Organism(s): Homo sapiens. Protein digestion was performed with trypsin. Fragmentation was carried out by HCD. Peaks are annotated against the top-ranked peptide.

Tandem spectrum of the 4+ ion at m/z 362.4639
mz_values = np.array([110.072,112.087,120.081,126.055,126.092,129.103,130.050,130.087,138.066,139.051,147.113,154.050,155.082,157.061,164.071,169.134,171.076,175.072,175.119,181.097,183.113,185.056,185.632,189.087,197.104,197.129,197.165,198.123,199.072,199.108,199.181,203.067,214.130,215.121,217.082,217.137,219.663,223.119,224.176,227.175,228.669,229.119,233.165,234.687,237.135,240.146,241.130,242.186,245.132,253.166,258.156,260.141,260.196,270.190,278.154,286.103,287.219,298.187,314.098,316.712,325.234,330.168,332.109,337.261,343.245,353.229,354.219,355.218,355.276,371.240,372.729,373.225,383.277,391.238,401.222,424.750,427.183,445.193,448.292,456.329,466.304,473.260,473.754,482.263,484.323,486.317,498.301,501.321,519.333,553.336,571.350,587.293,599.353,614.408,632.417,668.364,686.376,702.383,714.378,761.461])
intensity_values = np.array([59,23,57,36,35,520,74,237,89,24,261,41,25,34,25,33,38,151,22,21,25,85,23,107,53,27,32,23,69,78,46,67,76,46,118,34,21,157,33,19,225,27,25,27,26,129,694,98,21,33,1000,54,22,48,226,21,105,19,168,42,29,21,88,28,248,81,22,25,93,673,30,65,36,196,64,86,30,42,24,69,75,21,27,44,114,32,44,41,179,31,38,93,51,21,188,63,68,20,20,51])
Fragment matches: y1 +K 147.113; y2 +M 278.154; y3 +I 391.238; y4 +K 519.333; y5 +I 632.417; y5(2+) 316.712; y6 +E 761.461; y7(2+) +S 424.750; y8(2+) +D 482.263; b2 +TR 258.156; b3 +L 371.240; b4 +L 484.323; b5 +D 599.353; y1-18 129.103; y1-17 130.087; y2-18 260.141; y3-18 373.225; y4-18 501.321; y8-18(2+) 473.260; y8-17(2+) 473.754; b2-18 240.146; b2-17 241.130; b3-18 353.229; a3 343.245; a4 456.329; int DS-28 175.072; int DS-18 185.056; int SE-28 189.087; int SE-18 199.072; int LL-28 199.181; int DS 203.067; int SE 217.082; int IM-28 217.137; int LL 227.175; int LD 229.119; int IK 242.186; int IM 245.132; int RL 270.190; int DSE-18 314.098; int SEI 330.168; int DSE 332.109; int RLL 383.277; int LDSE 445.193; int RLLD 498.301; imm(R-17) 112.087
Call: TRLLDSEIKIMK
Conf.: 99%
Other contenders: n/a
PTMs: none
Calculated monoisotopic mass: 1445.8276 Da
Intensity explained: 72%
Protein match: 26S proteasome regulatory subunit 6A (PSMC3, P17980)
Position in protein: 45-56
Residues whose order the peaks leave open: T1-R2